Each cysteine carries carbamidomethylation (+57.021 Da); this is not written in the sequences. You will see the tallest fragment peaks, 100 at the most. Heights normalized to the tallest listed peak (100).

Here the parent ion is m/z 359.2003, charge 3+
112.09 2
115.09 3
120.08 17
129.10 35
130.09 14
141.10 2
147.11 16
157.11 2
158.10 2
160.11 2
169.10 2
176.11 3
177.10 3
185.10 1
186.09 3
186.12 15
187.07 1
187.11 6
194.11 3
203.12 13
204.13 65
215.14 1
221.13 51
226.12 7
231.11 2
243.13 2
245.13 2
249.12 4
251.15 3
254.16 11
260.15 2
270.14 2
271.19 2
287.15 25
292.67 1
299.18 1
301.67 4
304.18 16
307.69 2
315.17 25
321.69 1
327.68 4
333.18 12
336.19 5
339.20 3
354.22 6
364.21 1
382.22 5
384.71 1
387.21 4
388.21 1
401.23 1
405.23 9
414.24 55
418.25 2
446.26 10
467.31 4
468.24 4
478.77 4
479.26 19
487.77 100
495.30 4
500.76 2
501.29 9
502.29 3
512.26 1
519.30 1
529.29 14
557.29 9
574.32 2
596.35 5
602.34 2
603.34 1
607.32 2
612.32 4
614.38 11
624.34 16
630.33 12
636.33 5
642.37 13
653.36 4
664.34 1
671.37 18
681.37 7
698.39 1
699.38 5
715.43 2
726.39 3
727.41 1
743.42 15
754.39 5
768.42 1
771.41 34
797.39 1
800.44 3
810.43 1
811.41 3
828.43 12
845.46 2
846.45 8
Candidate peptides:
* TFRPQLEGK: very strong
PTMs: none; Chemical formula: C48H78N14O14; Theoretical neutral mass: 1074.5822 Da; Precursor error: -2.9 ppm; Protein's organism: Homo sapiens; Neutral mass: 1074.579 Da
Fragment assignments:
487.77: y8^2
204.13: y2
414.24: y7^2
221.13: a2
129.10: y1-18
315.17: y3-18
479.26: y8-17^2
671.37: y6
120.08: imm F
304.18: int(FR)
147.11: y1
186.12: y2-18
743.42: b6
130.09: y1-17
529.29: int(FRPQ)
203.12: b3^2
630.33: b5
333.18: y3
254.16: int(RP)
446.26: y4
557.29: y5-17
405.23: b3
226.12: int(PQ)
187.11: y2-17
382.22: int(RPQ)
336.19: y6^2
249.12: b2
468.24: int(PQLE)
387.21: b3-18
327.68: y6-17^2
612.32: b5-18
478.77: y8-18^2
495.30: int(RPQL)
653.36: y6-18
339.20: int(PQL)
194.11: b3-18^2
726.39: b6-17
112.09: imm R-17
231.11: b2-18
715.43: a6
574.32: y5
243.13: int(LE)
215.14: int(LE-28)
187.07: int(EG)
401.23: int(FRP)

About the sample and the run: The sample was taken from Homo sapiens. Tandem mass spectra were obtained by HCD.